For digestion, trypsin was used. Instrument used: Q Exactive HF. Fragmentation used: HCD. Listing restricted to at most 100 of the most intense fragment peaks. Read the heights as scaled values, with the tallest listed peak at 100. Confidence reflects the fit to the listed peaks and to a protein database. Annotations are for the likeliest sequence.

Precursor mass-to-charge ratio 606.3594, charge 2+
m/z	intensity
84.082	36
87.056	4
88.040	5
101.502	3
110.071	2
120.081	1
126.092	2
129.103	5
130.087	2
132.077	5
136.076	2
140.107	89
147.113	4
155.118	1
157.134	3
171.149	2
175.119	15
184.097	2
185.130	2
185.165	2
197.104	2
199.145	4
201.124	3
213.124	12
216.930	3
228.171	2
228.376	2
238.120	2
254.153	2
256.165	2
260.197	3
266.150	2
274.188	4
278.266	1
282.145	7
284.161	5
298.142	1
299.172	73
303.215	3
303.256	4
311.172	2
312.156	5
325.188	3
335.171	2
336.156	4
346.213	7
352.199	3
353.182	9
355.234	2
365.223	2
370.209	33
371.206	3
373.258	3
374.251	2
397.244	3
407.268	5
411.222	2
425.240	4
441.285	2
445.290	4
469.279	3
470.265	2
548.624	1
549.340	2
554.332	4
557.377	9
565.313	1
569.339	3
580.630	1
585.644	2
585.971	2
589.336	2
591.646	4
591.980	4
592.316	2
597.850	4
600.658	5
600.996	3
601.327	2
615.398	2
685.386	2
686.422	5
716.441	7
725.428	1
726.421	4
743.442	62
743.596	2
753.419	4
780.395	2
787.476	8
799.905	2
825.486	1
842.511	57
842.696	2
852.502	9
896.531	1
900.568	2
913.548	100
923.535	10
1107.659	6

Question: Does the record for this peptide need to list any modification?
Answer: Yes. On the peptide: propionylation on K2 and propionylation on K7.

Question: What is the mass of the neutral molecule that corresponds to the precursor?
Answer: 1210.704 Da, obtained as 2 × (m/z − 1.00728).

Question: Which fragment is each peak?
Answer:
y8: 913.548
b2: 299.172
y6: 743.442
y7: 842.511
b3: 370.209
y1: 175.119
b3-17: 353.182
y4: 557.377
b2-17: 282.145
y5: 686.422
a1: 87.056
y2: 274.188
internal VV: 199.145
y6-17: 726.421
precursor-17^2: 597.850
y3: 373.258
b3-18: 352.199
b4: 469.279
internal K[Propionyl]A-28: 228.171
internal K[Propionyl]AV: 355.234
a4: 441.285
y9^2: 549.340
internal K[Propionyl]A: 256.165
internal VGEK[Propionyl]: 470.265
internal VV-28: 171.149
y7-17: 825.486
y6-18: 725.428

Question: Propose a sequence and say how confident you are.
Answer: NK[Propionyl]AVGEK[Propionyl]VVR
Probability: 90%
Lower-ranked matches: none

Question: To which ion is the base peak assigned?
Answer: The peak at m/z 913.548 is y8: the last 8 residues (AVGEKVVR), charge 1+.

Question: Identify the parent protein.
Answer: NADH dehydrogenase [ubiquinone] 1 alpha subcomplex subunit 9, mitochondrial (NDUFA9, Q16795), residues 183 to 192.